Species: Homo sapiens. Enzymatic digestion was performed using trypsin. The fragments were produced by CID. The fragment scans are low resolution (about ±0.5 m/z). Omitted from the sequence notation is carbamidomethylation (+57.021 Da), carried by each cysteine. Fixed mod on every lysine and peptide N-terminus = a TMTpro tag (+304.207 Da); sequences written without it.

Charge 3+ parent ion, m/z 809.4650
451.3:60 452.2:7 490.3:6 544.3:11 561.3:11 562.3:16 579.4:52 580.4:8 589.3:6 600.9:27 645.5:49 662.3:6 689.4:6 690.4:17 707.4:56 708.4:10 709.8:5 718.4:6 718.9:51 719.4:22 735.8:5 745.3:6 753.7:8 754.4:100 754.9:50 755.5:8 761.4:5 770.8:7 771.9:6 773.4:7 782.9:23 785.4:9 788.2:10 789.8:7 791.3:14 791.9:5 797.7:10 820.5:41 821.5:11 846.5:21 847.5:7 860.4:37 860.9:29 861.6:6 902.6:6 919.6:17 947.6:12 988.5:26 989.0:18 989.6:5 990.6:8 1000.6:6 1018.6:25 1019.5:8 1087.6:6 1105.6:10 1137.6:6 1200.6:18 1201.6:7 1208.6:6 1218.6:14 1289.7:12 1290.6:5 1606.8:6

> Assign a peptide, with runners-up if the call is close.
ALEDITASIAM[Oxidation]AVIQQK
Est. probability: 99%

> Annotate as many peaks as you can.
451.3: y1
452.2: y1 M+1
544.3: b8-H2O++
561.3: y2-H2O
562.3: y2-NH3
579.4: y2
580.4: y2 M+1
600.9: b9-H2O++
645.5: b10++
689.4: y3-H2O
690.4: y3-NH3
707.4: y3
708.4: y3 M+1
718.9: b11++
745.3: b12-H2O++
754.4: b12++
791.3: y12++
820.5: y4
821.5: y4 M+1
846.5: b5
860.4: b14++
902.6: y5-NH3
919.6: y5
947.6: b6
988.5: b16++
990.6: y6
1000.6: b7-H2O
1018.6: b7
1019.5: b7 M+1
1087.6: b8-H2O
1105.6: b8
1137.6: y7
1200.6: b9-H2O
1201.6: b9-H2O M+1
1208.6: y8
1218.6: b9
1289.7: b10
1290.6: b10 M+1
1606.8: b13

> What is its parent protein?
Gem-associated protein 4 (GEMIN4, P57678), residues 398 to 414.